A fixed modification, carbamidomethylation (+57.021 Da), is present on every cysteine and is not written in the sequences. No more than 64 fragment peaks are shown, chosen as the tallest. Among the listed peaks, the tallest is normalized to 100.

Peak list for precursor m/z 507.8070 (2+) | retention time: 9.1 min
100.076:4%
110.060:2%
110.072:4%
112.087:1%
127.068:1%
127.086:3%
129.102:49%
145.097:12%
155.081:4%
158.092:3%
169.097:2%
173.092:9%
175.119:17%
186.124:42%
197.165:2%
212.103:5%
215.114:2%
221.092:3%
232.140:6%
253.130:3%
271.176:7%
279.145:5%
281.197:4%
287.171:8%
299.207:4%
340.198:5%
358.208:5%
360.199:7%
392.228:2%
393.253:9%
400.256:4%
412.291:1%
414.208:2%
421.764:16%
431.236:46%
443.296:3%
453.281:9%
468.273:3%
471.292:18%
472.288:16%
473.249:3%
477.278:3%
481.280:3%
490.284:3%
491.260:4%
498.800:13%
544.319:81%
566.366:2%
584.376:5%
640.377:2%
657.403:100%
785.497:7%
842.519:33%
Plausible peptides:
  ATGKLIAQGR: 99%
Molecular formula: C43H79N15O13
Theoretical neutral mass: 1013.5982 Da
Precursor mass error: +1.2 ppm
Matched intensity: 82%
Backbone bonds with an ion: 9 of 9
Source protein: Acyl-coenzyme A thioesterase 13 (ACOT13, Q9NPJ3)
Taxon: Homo sapiens
Order not fixed by the main ion series: none
Peak identities:
y1 175.119
y2 232.140
y3 360.199
y4 431.236
y5 544.319
y6 657.403
y7 785.497
y7 2+ 393.253
y8 842.519
y8 2+ 421.764
y9 2+ 472.288
b2 173.092
b4 358.208
b5 471.292
b6 584.376
y1-NH3 158.092
y2-NH3 215.114
y4-NH3 414.208
y6-NH3 640.377
b2-H2O 155.081
b3-H2O 212.103
b4-H2O 340.198
b5-H2O 453.281
b6-H2O 566.366
a2 145.097
a5 443.296
p-H2O 2+ 498.800
internal GK 186.124
internal TGK 287.171
internal GKL 299.207
internal TGKL 400.256
internal GKLI 412.291
imm. R-NH3 112.087

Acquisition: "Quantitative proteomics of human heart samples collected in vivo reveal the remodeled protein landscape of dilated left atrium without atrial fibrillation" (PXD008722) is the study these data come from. The sample material stems from Homo sapiens. Conditions of this sample: material: right atrium biopsy; clinical group: mitral valve regurgitation; fraction: 8. Proteolysis: trypsin. Measured on Q Exactive (HCD).